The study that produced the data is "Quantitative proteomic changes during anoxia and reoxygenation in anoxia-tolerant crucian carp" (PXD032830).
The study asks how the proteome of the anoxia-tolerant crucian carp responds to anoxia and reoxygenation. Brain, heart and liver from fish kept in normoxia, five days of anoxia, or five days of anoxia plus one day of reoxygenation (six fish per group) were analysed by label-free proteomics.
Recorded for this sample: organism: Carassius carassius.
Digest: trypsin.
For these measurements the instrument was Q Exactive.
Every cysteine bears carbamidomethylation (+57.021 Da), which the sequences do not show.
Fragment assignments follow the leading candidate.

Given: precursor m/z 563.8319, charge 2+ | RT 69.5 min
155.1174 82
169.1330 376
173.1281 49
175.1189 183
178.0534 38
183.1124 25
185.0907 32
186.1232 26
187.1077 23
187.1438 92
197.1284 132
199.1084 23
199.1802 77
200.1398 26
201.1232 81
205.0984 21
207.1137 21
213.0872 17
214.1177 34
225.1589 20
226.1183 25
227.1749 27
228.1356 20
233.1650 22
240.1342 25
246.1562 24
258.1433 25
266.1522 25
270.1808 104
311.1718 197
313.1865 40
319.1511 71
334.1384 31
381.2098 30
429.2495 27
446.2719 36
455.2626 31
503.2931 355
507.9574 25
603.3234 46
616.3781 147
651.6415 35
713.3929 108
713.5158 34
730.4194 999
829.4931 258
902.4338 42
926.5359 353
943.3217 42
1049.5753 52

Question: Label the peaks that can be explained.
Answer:
  175.1189 y1+ +R
  246.1562 y2+ +A
  446.2719 y4+ +SL
  503.2931 y5+ +G
  616.3781 y6+ +L
  730.4194 y7+ +N
  829.4931 y8+ +V
  926.5359 y9+ +P
  201.1232 b2+ +IS
  429.2495 y4-NH3+
  713.3929 y7-NH3+
  455.2626 y9-NH3++
  183.1124 b2-H2O+
  173.1281 a2+
  270.1808 a3+
  169.1330 int. PV-CO
  185.0907 int. SP
  186.1232 int. VN-CO
  197.1284 int. PV
  200.1398 int. NL-CO
  214.1177 int. VN
  228.1356 int. NL
  240.1342 int. LGS-H2O
  258.1433 int. LGS
  311.1718 int. PVN

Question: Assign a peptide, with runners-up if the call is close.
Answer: ISPVNLGSLAR, 99%